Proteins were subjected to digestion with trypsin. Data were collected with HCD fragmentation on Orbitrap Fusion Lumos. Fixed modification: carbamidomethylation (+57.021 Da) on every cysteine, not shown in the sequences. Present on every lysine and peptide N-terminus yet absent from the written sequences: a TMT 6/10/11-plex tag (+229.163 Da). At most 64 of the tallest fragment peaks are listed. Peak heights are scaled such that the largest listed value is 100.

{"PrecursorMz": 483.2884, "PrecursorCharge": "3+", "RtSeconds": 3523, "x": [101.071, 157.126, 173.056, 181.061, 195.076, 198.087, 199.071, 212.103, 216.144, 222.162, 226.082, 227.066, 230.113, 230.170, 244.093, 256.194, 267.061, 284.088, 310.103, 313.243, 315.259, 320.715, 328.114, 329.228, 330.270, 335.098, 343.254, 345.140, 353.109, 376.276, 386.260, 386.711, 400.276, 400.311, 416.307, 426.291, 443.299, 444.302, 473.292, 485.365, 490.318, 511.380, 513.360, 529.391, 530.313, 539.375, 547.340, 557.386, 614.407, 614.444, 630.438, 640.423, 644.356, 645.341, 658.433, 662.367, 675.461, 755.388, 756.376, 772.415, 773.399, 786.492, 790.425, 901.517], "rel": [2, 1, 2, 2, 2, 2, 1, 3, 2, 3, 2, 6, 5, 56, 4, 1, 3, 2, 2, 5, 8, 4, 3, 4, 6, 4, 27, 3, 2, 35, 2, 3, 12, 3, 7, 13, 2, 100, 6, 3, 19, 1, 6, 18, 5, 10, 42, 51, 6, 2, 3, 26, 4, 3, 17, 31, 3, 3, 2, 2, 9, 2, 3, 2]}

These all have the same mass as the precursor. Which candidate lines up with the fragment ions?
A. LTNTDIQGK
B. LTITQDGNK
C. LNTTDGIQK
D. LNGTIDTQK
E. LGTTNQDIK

B, i.e. LTITQDGNK.

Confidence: confident
Peak annotations: 101.071 (imm Q); 173.056 (internal DG); 212.103 (internal TQ-H2O); 230.113 (internal TQ); 230.170 (whole tag); 244.093 (internal QD); 315.259 (a1); 343.254 (b1); 345.140 (internal TQD); 376.276 (y1); 386.711 (y5-H2O^2); 416.307 (a2); 426.291 (b2-H2O); 444.302 (b2); 473.292 (y2-NH3); 490.318 (y2); 529.391 (a3); 530.313 (y3-NH3); 539.375 (b3-H2O); 547.340 (y3); 557.386 (b3); 630.438 (a4); 640.423 (b4-H2O); 644.356 (y4-H2O); 645.341 (y4-NH3); 658.433 (b4); 662.367 (y4); 772.415 (y5-H2O); 773.399 (y5-NH3); 786.492 (b5); 790.425 (y5); 901.517 (b6)